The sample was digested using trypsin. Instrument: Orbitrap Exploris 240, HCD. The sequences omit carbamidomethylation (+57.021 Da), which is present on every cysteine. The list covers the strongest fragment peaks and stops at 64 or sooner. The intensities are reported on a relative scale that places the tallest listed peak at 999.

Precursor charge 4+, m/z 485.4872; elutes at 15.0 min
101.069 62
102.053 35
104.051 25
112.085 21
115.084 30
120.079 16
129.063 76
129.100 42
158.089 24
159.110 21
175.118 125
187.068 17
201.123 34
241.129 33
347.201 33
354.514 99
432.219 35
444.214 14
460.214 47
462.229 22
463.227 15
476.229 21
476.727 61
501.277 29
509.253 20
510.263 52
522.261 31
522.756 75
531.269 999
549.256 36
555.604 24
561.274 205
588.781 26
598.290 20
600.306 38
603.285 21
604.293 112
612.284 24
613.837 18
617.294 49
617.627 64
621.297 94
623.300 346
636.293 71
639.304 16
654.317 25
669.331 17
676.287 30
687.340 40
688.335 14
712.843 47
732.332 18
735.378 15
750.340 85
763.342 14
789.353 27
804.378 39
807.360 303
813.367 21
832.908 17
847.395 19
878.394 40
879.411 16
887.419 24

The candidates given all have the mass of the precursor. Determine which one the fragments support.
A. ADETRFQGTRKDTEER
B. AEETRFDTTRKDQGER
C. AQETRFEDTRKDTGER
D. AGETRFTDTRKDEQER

Which one? D, AGETRFTDTRKDEQER.

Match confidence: near certain
Fragment annotation:
y1	175.118
y3	432.219
y5	676.287
y6	804.378
y8²⁺	531.269
y8³⁺	354.514
y9²⁺	588.781
y10²⁺	639.304
y11²⁺	712.843
y14³⁺	604.293
y15³⁺	623.300
b2	129.063
b8	878.394
y1-NH3	158.089
y8-H2O²⁺	522.261
y8-NH3²⁺	522.756
y13-NH3²⁺	832.908
a2	101.069
DTRK internal	501.277
immonium E	102.053
immonium F	120.079